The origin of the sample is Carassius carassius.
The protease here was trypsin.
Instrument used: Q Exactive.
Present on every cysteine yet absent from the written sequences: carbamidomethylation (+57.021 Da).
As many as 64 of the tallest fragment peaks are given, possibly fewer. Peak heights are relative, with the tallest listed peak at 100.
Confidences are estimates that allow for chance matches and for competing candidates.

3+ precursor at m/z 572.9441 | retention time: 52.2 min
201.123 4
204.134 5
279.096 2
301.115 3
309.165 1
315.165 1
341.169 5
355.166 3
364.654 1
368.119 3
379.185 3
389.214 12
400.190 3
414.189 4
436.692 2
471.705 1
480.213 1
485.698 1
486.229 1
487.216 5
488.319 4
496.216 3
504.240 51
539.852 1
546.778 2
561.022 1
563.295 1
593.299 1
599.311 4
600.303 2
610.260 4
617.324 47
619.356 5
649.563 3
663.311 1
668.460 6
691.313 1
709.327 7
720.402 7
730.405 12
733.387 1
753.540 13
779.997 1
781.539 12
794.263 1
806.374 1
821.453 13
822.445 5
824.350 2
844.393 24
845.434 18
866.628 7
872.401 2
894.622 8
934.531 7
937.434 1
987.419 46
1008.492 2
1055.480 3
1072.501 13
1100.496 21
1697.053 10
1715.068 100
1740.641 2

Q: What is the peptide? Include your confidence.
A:
1. DDHKNVYDILDGQGK (0.99)

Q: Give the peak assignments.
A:
y(5): 504.240
y(6): 617.324
b(8): 987.419
a(7): 844.393
b(9): 1100.496
y(8): 845.434
a(9): 1072.501
y(4): 389.214
y(7): 730.405
b(6): 709.327
y(5)-NH3: 487.216
y(2): 204.134
y(6)-H2O: 599.311
b(5): 610.260
b(3): 368.119
b(6)^2+: 355.166
b(4): 496.216
int DGQ: 301.115
b(7): 872.401
b(7)^2+: 436.692
y(9): 1008.492
int YD: 279.096
y(6)-NH3: 600.303
y(3)-NH3: 315.165
y(5)-H2O: 486.229
b(8)-NH3^2+: 485.698
b(6)-H2O: 691.313
y(6)^2+: 309.165

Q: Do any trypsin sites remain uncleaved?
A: missed=1; after K4.